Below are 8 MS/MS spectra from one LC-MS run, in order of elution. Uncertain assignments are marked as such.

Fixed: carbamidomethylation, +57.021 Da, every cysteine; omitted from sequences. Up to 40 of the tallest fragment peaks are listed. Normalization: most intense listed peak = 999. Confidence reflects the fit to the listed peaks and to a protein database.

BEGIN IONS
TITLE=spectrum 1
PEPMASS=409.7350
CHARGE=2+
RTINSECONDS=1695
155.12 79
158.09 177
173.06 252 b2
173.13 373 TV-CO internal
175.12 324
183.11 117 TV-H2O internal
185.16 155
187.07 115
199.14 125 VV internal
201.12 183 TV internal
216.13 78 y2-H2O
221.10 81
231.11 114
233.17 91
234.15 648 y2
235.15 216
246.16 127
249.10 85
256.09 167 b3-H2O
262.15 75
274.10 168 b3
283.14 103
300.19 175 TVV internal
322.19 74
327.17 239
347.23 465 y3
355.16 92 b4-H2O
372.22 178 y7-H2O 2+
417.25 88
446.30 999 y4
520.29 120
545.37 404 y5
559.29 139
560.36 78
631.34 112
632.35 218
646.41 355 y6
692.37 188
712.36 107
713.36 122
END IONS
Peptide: GDTVVLSK
Reliability: 99%
Mass error: +1.1 ppm
Source protein: Probable glycine dehydrogenase (decarboxylating) subunit 1 (gcvPA, O67193)
Location: 150-157
Neutral mass: 817.455 Da
Residues the ladder does not order: G1-D2, S7-K8

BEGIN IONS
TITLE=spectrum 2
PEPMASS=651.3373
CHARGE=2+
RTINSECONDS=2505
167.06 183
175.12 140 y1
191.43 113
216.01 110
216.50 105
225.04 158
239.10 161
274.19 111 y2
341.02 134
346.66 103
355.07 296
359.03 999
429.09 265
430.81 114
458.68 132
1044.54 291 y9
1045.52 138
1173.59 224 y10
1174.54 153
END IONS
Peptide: KEGNEVEIEVR
Reliability: 90%
Mass error: -1.7 ppm
Source protein: Aminomethyltransferase (gcvT, O67441)
Location: 317-327
Neutral mass: 1300.660 Da
Residues the ladder does not order: G3-E9

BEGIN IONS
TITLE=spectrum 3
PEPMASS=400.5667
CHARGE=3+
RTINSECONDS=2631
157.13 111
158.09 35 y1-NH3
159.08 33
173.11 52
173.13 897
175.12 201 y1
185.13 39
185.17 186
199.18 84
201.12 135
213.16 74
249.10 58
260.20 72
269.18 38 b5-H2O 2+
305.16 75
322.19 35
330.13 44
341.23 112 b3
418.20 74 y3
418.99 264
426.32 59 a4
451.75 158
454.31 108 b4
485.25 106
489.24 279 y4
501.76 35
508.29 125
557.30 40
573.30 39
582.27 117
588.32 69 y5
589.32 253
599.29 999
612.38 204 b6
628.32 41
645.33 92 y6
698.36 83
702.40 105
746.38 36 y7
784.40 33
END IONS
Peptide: RALITGVANER
Reliability: 99%
Mass error: +0.0 ppm
Source protein: Enoyl-[acyl-carrier-protein] reductase [NADH] FabI (fabI, O67505)
Location: 8-18
Neutral mass: 1198.678 Da
Residues the ladder does not order: R1-L3, N9-E10

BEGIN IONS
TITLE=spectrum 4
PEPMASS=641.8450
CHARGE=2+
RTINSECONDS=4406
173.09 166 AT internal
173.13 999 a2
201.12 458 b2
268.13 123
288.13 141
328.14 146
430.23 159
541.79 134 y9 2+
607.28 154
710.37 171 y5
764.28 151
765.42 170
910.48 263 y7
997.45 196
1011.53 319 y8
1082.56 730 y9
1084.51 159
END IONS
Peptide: TVATSIEMFRK
Reliability: 90%
Mass error: +0.3 ppm
Source protein: Elongation factor Tu (tufA, O66429)
Location: 264-274
Neutral mass: 1281.675 Da
Residues the ladder does not order: T1-V2, S5-I6, E7-K11

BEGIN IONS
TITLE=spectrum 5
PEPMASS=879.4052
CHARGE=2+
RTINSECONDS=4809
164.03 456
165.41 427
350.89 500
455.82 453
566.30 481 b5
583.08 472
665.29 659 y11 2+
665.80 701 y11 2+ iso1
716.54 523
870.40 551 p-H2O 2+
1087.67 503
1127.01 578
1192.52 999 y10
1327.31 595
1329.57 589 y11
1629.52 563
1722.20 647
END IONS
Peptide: LSEVHTMGEEYSFTK
Reliability: 60%
Also possible: another sequence or form (40%)
Neutral mass: 1756.796 Da

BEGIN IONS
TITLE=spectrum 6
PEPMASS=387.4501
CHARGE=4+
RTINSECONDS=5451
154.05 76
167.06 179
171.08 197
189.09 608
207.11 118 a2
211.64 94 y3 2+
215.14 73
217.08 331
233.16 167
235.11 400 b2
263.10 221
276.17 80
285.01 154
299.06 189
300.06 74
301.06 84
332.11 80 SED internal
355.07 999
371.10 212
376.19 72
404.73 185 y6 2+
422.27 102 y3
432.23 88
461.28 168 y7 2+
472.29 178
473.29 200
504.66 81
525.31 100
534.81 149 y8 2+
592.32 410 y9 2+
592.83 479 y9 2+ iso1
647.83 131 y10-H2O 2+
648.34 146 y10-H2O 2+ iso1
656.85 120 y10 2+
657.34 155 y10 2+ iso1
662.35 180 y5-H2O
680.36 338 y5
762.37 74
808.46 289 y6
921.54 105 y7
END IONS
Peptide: FSEDFLKEEFKK
Reliability: 99%
Mass error: -0.1 ppm
Source protein: Arginine--tRNA ligase (argS, O67068)
Location: 84-95
Neutral mass: 1545.771 Da
Residues the ladder does not order: F1-S2, F10-K12

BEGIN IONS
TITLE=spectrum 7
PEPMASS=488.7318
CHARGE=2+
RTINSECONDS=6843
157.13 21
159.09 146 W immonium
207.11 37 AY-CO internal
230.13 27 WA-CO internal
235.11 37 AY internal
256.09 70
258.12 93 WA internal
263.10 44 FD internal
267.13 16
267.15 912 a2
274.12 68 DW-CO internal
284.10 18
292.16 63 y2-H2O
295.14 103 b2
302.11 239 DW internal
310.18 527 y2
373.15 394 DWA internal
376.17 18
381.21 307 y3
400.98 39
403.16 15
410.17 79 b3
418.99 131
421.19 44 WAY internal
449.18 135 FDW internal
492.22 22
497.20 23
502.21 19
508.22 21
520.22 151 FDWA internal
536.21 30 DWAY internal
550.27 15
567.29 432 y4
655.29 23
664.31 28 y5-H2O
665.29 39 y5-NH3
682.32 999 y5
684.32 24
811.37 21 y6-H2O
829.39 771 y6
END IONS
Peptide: FFDWAYK
Reliability: 99%
Mass error: -0.0 ppm
Source protein: Phosphate-binding protein (pstS, O67815)
Location: 299-305
Neutral mass: 975.449 Da
Residues the ladder does not order: Y6-K7

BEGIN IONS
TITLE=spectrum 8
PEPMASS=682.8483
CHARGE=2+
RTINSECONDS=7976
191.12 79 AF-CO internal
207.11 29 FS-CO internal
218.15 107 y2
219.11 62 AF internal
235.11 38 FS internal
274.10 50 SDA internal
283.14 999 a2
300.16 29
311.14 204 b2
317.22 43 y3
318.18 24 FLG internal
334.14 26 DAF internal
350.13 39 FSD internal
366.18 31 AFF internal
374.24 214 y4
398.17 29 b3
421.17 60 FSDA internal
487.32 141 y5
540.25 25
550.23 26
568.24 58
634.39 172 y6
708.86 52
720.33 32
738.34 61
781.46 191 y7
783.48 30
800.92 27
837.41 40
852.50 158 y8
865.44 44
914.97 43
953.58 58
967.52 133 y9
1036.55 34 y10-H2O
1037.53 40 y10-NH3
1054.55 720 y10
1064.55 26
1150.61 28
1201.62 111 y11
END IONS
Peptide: YFSDAFFLGVAK
Reliability: 99%
Mass error: +0.6 ppm
Source protein: Adenylosuccinate synthetase (purA, O67321)
Location: 253-264
Neutral mass: 1363.682 Da
Residues the ladder does not order: A11-K12

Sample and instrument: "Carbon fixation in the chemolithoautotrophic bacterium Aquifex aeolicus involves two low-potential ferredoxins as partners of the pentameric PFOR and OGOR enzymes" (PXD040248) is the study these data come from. Sampled organism(s): Aquifex aeolicus. The digest was prepared with trypsin. Which instrument and fragmentation? Q Exactive and HCD.